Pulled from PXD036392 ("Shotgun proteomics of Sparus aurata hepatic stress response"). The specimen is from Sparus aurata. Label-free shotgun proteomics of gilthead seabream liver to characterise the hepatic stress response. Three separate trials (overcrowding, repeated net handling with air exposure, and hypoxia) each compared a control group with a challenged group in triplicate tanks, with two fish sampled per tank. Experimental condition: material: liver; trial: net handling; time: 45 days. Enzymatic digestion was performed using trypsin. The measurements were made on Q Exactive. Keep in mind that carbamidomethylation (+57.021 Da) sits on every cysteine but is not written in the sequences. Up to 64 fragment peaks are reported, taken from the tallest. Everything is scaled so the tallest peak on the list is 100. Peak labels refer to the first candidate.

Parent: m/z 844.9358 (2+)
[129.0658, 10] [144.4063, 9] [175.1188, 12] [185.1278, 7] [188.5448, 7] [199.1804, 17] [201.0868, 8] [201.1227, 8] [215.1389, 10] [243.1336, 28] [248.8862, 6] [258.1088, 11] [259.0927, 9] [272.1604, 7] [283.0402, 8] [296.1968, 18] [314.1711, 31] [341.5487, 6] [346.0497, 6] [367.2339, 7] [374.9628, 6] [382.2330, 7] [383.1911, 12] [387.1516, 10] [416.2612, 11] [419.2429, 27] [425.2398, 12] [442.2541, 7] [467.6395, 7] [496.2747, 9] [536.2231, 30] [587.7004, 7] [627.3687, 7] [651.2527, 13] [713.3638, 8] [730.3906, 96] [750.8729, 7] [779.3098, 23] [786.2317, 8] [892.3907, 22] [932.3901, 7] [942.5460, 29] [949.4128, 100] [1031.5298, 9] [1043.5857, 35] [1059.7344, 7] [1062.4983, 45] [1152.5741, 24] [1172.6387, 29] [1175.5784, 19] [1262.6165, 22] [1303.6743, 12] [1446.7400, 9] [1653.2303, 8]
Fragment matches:
y1 +R	175.1188
y4 +SNC	536.2231
y5 +D	651.2527
y6 +Q	779.3098
y7 +L	892.3907
y8 +G	949.4128
y9 +L	1062.4983
y10 +L	1175.5784
y11 +S	1262.6165
y13 +AL	1446.7400
b2 +LE	243.1336
b3 +A	314.1711
b6 +LSL	627.3687
y8-NH3	932.3901
b5-H2O	496.2747
a2	215.1389
internal AL	185.1278
internal EA	201.0868
internal LS	201.1227
internal ALS	272.1604
Proposed peptide: LEALSLLGLQDSNCR [firm]
Formula: C70H121N21O25S
Calculated monoisotopic mass: 1687.8563 Da
Error: +0.4 ppm
Intensity explained: 46%
Cleavages seen: 11 of 14
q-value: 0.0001
Source protein: IQ motif containing GTPase activating protein 2 (IQGAP2, A0A671TM12)
Residues: 338-352
Order not fixed by the main ion series: L1-E2, S12-C14
Apparently also in the isolation window: GAEEMETVIPVDIMR, charge 2, m/z 845.41; its peaks: b2 129.0658, b3 258.1088, b4 387.1516, y3 419.2429, y6 730.3906, y8 942.5460, y9 1043.5857, y10 1172.6387, y11 1303.6743